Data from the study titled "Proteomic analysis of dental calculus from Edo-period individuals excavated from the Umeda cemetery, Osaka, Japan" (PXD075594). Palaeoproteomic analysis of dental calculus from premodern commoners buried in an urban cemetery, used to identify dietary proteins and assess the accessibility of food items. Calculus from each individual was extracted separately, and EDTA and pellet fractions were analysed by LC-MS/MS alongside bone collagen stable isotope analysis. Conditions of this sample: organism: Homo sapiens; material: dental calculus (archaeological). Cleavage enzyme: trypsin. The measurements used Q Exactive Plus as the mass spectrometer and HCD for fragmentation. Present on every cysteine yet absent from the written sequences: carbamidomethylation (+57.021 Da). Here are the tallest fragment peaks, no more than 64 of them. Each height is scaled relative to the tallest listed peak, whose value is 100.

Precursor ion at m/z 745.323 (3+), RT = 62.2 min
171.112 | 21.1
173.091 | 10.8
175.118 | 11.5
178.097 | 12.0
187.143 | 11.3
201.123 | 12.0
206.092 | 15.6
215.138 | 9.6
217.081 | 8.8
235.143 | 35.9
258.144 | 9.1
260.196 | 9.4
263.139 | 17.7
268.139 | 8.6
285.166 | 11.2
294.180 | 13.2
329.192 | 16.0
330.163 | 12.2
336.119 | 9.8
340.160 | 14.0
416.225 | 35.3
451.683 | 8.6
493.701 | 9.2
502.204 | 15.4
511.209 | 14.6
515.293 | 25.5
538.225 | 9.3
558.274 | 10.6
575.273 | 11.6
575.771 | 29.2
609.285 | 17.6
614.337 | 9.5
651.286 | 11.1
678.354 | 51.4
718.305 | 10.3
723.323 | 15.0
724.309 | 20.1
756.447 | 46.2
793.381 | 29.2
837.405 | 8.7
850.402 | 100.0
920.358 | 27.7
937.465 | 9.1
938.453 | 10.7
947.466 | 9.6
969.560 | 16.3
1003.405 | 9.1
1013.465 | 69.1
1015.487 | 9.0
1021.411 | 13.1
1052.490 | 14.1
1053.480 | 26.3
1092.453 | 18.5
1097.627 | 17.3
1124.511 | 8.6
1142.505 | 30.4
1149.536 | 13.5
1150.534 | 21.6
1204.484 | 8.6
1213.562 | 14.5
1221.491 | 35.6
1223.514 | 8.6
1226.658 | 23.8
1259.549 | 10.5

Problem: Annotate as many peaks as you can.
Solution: y8 at 850.40; y9 at 1013.47; y6 at 678.35; int YV-CO at 235.14; b10 at 1221.49; y4 at 416.23; y10 at 1142.51; y7 at 793.38; b7 at 920.36; y5 at 515.29; b9 at 1092.45; int YV at 263.14; y3 at 329.19; b8-H2O++ at 502.20; b8++ at 511.21; b8 at 1021.41; y1 at 175.12; b2 at 285.17; int TA at 173.09; b4 at 558.27; b5 at 718.31; int YGD at 336.12; b8-H2O at 1003.41; int DT at 217.08; b2-NH3 at 268.14; b7-H2O++ at 451.68

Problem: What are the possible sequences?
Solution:
#1 QRWSCSDTAEYGDYVSGPR, 99%

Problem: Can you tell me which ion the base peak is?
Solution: m/z 850.402 is y8: the last 8 residues (GDYVSGPR), charge 1+.

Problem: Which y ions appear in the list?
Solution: y1, y3, y4, y5, y6, y7, y8, y9 and y10.

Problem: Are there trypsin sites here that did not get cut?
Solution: 1: after R2.

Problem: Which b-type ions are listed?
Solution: b2, b4, b5, b7, b8, b9 and b10.